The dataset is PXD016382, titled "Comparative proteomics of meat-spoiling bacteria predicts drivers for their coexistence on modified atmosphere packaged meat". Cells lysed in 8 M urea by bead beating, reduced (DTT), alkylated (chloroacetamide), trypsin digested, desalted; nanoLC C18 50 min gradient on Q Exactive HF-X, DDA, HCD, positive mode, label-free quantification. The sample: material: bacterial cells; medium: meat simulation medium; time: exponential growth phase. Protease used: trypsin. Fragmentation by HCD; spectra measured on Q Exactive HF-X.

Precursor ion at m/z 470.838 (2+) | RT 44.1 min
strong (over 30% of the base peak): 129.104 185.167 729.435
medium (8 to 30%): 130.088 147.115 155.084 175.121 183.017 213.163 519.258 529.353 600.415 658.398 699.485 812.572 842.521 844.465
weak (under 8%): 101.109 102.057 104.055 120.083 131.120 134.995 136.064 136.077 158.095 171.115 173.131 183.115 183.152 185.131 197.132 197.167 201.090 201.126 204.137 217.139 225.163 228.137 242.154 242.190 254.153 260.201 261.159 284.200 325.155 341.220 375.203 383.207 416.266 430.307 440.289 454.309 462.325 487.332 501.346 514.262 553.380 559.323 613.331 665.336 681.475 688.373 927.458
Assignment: KLVVAGLIK
ID confidence: 99%
PTMs: none | Calculated monoisotopic mass: 939.6481 Da | Matched intensity: 30% | Cleavages seen: 7 of 8 | Observed mass: 939.661 Da
Annotated peaks: 101.109 (a1), 129.104 (y1-H2O), 130.088 (y1-NH3), 147.115 (y1), 225.163 (b2-NH3), 242.190 (b2), 260.201 (y2), 430.307 (y4), 462.325 (parent-NH3++), 501.346 (y5), 600.415 (y6), 681.475 (b7), 699.485 (y7), 812.572 (y8)